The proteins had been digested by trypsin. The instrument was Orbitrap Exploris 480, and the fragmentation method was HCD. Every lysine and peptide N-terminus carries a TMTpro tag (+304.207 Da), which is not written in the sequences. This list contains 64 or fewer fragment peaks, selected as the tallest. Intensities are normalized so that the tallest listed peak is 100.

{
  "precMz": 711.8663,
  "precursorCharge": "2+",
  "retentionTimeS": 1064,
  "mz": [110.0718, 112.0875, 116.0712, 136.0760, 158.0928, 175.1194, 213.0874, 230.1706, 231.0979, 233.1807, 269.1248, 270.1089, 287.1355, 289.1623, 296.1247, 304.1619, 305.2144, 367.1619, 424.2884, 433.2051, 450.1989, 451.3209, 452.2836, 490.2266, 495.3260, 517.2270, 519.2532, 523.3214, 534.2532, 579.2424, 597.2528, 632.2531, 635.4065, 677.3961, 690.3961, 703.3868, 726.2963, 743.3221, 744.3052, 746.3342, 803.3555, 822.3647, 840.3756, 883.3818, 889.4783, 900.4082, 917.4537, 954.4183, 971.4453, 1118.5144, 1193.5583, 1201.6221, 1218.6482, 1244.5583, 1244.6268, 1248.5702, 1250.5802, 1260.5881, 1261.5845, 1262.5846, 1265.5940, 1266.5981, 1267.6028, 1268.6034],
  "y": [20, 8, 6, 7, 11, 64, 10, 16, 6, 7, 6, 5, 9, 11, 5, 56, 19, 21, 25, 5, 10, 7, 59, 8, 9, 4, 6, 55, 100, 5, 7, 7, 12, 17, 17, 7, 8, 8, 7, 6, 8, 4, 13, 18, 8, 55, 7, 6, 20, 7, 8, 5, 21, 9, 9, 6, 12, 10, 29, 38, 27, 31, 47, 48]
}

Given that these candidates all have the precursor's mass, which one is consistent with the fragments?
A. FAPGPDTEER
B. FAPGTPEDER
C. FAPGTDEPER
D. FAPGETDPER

Best fit: A
Looking at matched b and y ions, we get 12 for A, 9 for B, 9 for C and 9 for D.

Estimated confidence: very strong, 99%
Peaks accounted for: 112.09 [imm(R-NH3)], 158.09 [y1-NH3], 175.12 [y1], 213.09 [int. PD], 231.10 [int. TE], 270.11 [int. GPD], 287.14 [y2-NH3], 304.16 [y2], 305.21 [whole tag], 367.16 [int. PGPD], 424.29 [a1], 433.21 [y3], 452.28 [b1], 495.33 [a2], 517.23 [y4-NH3], 523.32 [b2], 534.25 [y4], 597.25 [int. PGPDTE], 632.25 [y5-NH3], 677.40 [b4], 746.33 [y6], 803.36 [y7], 883.38 [y8-NH3], 889.48 [b6], 900.41 [y8], 954.42 [y9-NH3], 971.45 [y9]